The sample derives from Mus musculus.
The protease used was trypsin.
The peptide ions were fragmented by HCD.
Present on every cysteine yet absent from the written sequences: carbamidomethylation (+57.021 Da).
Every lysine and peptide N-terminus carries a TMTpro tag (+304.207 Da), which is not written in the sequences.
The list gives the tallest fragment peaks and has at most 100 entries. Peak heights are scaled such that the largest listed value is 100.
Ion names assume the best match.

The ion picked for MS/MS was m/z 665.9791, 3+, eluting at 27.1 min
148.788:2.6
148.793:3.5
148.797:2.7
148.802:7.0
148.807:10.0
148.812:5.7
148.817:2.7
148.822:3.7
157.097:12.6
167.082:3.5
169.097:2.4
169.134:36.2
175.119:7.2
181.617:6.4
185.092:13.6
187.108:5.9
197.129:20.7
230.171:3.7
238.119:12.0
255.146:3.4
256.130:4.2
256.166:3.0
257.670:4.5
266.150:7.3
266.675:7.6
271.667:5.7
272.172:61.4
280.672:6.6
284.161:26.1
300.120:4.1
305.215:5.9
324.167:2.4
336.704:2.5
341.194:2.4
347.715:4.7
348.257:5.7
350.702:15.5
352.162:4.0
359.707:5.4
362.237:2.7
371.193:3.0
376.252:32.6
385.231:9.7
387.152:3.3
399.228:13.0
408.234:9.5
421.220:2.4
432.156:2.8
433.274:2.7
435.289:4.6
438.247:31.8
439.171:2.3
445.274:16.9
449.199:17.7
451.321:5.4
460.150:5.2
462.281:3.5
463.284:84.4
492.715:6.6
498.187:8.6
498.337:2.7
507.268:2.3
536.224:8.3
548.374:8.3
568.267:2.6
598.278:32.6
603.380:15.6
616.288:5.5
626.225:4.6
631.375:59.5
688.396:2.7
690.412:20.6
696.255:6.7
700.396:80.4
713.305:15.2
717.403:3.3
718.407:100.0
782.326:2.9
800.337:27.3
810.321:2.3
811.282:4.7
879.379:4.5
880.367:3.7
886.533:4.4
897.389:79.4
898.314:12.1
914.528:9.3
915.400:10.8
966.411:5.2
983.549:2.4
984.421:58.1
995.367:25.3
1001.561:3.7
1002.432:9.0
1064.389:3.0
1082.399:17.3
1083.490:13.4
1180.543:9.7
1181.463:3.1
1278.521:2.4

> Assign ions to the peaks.
int SP-CO (157.097), int SP-H2O (167.082), int PA (169.097), int PV-CO (169.134), y_1 (175.119), int SP (185.092), int VS (187.108), int PV (197.129), int SPA-H2O (238.119), y_2-NH3 (255.146), int SPA (256.130), int SPV-H2O (266.150), y_2 (272.172), int SPV (284.161), int PSD (300.120), whole tag (305.215), y_3-H3PO4 (341.194), a_1 (348.257), int SPVS (371.193), b_1 (376.252), int SPSD (387.152), a_2 (435.289), y_4-H3PO4 (438.247), y_3 (439.171), b_2-H2O (445.274), y_8-H3PO4++ (449.199), int PSDC (460.150), b_2 (463.284), y_9-H3PO4++ (492.715), y_8++ (498.187), y_4 (536.224), y_5-H3PO4 (598.278), a_4 (603.380), b_4 (631.375), a_5 (690.412), y_5 (696.255), b_5-H2O (700.396), y_6-H3PO4 (713.305), b_5 (718.407), y_7-H3PO4 (800.337), y_6 (811.282), a_7 (886.533), y_8-H3PO4 (897.389), y_7 (898.314), b_7 (914.528), b_8-H2O (983.549), y_9-H3PO4 (984.421), y_8 (995.367), b_8 (1001.561), y_9-H2O (1064.389), y_9 (1082.399), y_10-H3PO4 (1083.490), y_11-H3PO4 (1180.543), y_10 (1181.463), y_11 (1278.521)

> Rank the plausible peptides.
1. ASPASPVSPSDCPS(ph)PR, 0.99

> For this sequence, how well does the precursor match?
The expected m/z is 665.9771, making the error +3.1 ppm.

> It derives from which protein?
SAM and SH3 domain-containing protein 1 (Sash1, P59808), residues 1007 to 1022.